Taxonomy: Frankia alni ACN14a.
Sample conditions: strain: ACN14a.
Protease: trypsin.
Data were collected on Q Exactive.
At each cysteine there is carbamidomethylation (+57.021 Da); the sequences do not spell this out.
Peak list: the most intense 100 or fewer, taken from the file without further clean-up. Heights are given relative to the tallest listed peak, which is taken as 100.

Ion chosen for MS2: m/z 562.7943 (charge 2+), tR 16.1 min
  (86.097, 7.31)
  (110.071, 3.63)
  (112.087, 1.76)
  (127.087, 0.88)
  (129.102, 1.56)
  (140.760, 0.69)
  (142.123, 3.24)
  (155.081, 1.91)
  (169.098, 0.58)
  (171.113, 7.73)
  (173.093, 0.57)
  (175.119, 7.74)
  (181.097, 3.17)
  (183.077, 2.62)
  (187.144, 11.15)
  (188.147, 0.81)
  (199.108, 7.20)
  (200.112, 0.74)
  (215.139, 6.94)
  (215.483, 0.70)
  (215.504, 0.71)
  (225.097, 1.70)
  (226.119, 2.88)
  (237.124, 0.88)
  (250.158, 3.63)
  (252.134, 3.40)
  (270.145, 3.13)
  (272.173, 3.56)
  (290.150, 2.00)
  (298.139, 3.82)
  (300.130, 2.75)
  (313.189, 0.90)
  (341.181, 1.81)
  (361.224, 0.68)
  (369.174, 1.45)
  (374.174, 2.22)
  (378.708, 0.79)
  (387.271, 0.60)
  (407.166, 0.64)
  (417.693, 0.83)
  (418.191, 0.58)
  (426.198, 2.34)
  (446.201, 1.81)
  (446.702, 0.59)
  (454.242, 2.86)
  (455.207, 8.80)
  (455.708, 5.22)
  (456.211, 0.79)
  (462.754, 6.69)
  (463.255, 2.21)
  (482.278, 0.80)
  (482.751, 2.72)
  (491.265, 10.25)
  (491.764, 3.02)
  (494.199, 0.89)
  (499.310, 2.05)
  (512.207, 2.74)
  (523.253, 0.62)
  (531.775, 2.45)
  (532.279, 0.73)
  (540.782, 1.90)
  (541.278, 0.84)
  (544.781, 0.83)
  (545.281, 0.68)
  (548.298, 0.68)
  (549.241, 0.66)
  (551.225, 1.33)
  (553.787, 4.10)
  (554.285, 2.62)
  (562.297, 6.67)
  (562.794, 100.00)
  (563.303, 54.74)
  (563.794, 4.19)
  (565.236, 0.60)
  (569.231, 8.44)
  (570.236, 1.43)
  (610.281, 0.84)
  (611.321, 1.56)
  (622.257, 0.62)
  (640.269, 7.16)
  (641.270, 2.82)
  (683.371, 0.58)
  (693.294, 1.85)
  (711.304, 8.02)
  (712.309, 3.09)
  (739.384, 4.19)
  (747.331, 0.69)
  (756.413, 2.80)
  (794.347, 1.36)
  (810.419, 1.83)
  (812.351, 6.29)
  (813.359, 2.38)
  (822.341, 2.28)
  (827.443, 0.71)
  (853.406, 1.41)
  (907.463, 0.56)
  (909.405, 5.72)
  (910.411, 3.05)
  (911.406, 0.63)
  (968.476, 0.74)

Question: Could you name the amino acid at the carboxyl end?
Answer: Arginine, R.

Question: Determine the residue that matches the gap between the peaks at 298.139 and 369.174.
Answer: The spacing comes out at 71.035. That corresponds to alanine (A), residue mass 71.037.

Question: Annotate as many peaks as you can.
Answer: 112.087: imm R-NH3; 173.093: a2; 175.119: y1; 183.077: b2-H2O; 226.119: GPA internal; 270.145: a3; 272.173: y2; 298.139: b3; 341.181: a4; 369.174: b4; 378.708: y7²⁺; 426.198: b5; 454.242: y9-NH3²⁺; 462.754: y9²⁺; 463.255: y9²⁺ M+1; 482.278: y4-NH3; 482.751: y10-NH3²⁺; 491.265: y10²⁺; 491.764: y10²⁺ M+1; 499.310: y4; 553.787: precursor-H2O²⁺; 554.285: precursor-H2O²⁺ M+1; 562.794: precursor²⁺; 611.321: y5-NH3; 739.384: y7-NH3; 756.413: y7; 810.419: y8-NH3; 827.443: y8; 853.406: b9; 907.463: y9-NH3

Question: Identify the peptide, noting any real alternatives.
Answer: [Acetyl]-TGPAGAEARPR, very strong
Looks chimeric with: ITPTAAGPDHSG (2+), giving 215.139: b2; 300.130: y3; 512.207: y5; 569.231: y6; 640.269: y7; 711.304: y8; 812.351: y9; 909.405: y10